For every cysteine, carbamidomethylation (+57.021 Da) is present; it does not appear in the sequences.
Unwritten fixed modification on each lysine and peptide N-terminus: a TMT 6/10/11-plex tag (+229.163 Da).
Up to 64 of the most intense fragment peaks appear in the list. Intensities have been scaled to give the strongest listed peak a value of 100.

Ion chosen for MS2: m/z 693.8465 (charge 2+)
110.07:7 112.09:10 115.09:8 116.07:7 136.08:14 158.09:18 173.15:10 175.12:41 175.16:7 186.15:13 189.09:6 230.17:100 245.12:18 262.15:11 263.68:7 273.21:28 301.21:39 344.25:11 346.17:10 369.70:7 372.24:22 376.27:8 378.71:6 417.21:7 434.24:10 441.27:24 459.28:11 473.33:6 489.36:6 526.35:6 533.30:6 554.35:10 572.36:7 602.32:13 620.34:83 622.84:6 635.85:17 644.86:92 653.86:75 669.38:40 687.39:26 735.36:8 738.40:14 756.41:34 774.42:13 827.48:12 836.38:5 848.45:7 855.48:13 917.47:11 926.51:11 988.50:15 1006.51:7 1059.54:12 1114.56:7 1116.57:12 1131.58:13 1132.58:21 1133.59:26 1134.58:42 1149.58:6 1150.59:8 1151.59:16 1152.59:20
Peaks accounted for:
| m/z | ion |
|---|---|
| 175.12 | y1+ +R |
| 262.15 | y2+ +S |
| 434.24 | y4+ +AT |
| 533.30 | y5+ +V |
| 620.34 | y6+ +S |
| 735.36 | y7+ +D |
| 848.45 | y8+ +L |
| 301.21 | b1+ +A |
| 372.24 | b2+ +A |
| 158.09 | y1-NH3+ |
| 245.12 | y2-NH3+ |
| 346.17 | y3-NH3+ |
| 417.21 | y4-NH3+ |
| 602.32 | y6-H2O+ |
| 917.47 | y9-H3PO4+ |
| 988.50 | y10-H3PO4+ |
| 441.27 | b3-H3PO4+ |
| 554.35 | b4-H3PO4+ |
| 669.38 | b5-H3PO4+ |
| 756.41 | b6-H3PO4+ |
| 836.38 | b6-H2O+ |
| 855.48 | b7-H3PO4+ |
| 926.51 | b8-H3PO4+ |
| 273.21 | a1+ |
| 344.25 | a2+ |
| 644.86 | precursor-H3PO4++ |
| 189.09 | internal TS |
| 112.09 | immonium R-NH3 |
| 230.17 | whole tag |
Peptide: AAS[+79.9663]LDSVATSR (0.95)
Modifications: phosphorylation on S3
Elemental formula: C51[13C]4H97N15[15N]O23P
Calculated monoisotopic mass: 1385.6755 Da
Precursor error: +2.1 ppm
Intensity explained: 60%
Bonds covered: 9 of 10
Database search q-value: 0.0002
From protein: Angiomotin-like protein 2 (AMOTL2, Q9Y2J4)
Protein's organism: Homo sapiens
Stretches of unproven order: A8-T9

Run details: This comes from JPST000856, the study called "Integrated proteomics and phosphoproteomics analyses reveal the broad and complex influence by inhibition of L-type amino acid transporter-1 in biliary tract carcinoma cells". Source species: Homo sapiens. Digestion protease: trypsin. MS used: Q Exactive.